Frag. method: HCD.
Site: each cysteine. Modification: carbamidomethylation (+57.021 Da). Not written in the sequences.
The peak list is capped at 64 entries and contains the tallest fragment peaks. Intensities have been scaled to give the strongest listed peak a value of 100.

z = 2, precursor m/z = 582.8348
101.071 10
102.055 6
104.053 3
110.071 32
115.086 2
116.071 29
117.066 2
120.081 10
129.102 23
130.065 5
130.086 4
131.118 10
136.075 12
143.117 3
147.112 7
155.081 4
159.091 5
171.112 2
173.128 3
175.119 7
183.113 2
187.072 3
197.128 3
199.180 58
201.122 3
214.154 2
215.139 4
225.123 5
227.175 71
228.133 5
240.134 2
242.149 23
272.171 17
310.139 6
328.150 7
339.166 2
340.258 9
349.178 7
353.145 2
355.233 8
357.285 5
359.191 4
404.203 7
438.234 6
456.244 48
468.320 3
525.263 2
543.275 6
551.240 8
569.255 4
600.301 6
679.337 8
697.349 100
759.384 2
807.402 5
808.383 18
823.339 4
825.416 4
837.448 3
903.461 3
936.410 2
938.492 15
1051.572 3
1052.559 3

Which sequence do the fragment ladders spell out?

The precursor is at m/z 582.8348, its charge is 2+, and its neutral mass is 1163.655 Da.

y ladder (C-terminus first), start = water + proton (19.018):
y1 147.112: +128.094 = K
y3 359.191: +212.079 = a gap, perhaps D + P
y4 456.244: +97.053 = P
y5 543.275: +87.031 = S
y6 600.301: +57.026 = G
y7 697.349: +97.048 = P
y9 938.492: +241.143 = a gap, perhaps L/I + Q
y10 1051.572: +113.080 = L/I
MH+ minus the last y ion: 113.09 = L/I

b-ion ladder, read starting at the N-terminus, from a single proton (1.007):
b2 227.175: +226.168 = tentatively L/I + L/I
b3 340.258: +113.083 = L/I
b4 468.320: +128.062 = Q

That gives LLLQPGSP[212.079]K; these steps do not settle the rest. Each L may be isoleucine.

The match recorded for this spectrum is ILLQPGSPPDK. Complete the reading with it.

The gap of 212.079 is PD, calculated 212.080.
Its calculated mass is 1163.655 Da, and the precursor gives 1163.655.

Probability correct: 0.99
Matched peaks:
  697.349 y7
  227.175 b2
  199.180 a2
  456.244 y4
  129.102 y1-18
  242.149 LQ internal
  808.383 y8-17
  938.492 y9
  101.071 immonium Q
  340.258 b3
  355.233 LLQ internal
  679.337 y7-18
  404.203 y8-18^2
  147.112 y1
  349.178 y7^2
  438.234 y4-18
  600.301 y6
  543.275 y5
  310.139 PPD internal
  807.402 y8-18
  359.191 y3
  155.081 PG internal
  130.086 y1-17
  1051.572 y10
  468.320 b4
  525.263 y5-18
  339.166 PGSP internal
  214.154 LQ-28 internal